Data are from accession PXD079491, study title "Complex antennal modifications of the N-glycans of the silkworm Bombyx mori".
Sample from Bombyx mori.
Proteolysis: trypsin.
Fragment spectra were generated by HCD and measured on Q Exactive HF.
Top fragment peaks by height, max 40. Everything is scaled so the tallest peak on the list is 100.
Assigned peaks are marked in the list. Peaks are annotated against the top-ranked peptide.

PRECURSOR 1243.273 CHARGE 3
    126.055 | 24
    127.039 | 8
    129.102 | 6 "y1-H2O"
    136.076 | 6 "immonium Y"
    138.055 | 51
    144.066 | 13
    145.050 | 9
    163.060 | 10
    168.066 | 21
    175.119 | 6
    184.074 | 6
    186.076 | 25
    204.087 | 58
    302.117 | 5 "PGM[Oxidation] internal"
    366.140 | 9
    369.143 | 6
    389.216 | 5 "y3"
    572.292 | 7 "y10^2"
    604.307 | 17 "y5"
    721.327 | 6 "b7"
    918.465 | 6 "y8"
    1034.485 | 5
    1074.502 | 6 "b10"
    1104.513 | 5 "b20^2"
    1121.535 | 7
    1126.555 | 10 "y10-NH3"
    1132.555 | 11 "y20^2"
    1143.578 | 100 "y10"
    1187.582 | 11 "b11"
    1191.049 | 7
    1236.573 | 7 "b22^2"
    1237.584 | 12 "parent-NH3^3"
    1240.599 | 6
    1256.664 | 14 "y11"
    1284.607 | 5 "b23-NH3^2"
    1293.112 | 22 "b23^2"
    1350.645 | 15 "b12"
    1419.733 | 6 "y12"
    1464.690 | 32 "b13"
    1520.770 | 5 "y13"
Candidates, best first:
#1 HSPPTNSPQQLYNPGM[Oxidation]VSQQTYIPQNTVSQNQK (0.85)
#2 something unlisted (0.15)
PTMs: oxidation on M16 | Formula: C159H247N47O55S | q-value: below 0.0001 | Protein: PDZ GRASP-type domain-containing protein (101740181, A0A8R2ALG2) | Protein positions: 206-238 | Taxon: Bombyx mori | Neutral mass: 3726.797 Da | Order taken from the database: H1-S7, P8-Q10, P14-Q20, P24-Q25, N26-V28, S29-Q30, N31-K33